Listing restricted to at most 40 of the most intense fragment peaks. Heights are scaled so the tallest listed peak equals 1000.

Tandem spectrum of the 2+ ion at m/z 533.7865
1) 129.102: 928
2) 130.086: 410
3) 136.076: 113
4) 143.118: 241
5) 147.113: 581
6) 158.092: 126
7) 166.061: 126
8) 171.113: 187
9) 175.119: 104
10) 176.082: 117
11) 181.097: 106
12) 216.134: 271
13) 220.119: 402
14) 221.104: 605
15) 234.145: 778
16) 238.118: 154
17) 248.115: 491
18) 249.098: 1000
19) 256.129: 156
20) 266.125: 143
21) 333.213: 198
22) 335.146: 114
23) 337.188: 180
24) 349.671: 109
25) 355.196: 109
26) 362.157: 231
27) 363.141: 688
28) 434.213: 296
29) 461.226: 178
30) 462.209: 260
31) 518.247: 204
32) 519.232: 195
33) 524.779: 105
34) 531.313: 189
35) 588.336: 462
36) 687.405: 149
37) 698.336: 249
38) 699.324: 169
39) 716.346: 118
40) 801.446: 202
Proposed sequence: QHNVGPTVSK
Confidence: confident, 99%
Alternatives: none
Modifications: none
Bonds covered: 7 of 9
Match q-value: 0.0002
Precursor neutral mass: 1065.558 Da
What each peak is: 129.102 is y1-H2O; 130.086 is y1-NH3; 147.113 is y1; 216.134 is y2-H2O; 234.145 is y2; 238.118 is GPT-H2O internal; 248.115 is b2-H2O; 249.098 is b2-NH3; 256.129 is GPT internal; 266.125 is b2; 333.213 is y3; 355.196 is VGPT internal; 362.157 is b3-H2O; 363.141 is b3-NH3; 461.226 is b4-H2O; 462.209 is b4-NH3; 518.247 is b5-H2O; 519.232 is b5-NH3; 524.779 is p-H2O++; 531.313 is y5; 588.336 is y6; 687.405 is y7; 716.346 is b7-H2O; 801.446 is y8

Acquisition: Digestion protease: trypsin. Acquired on Q Exactive.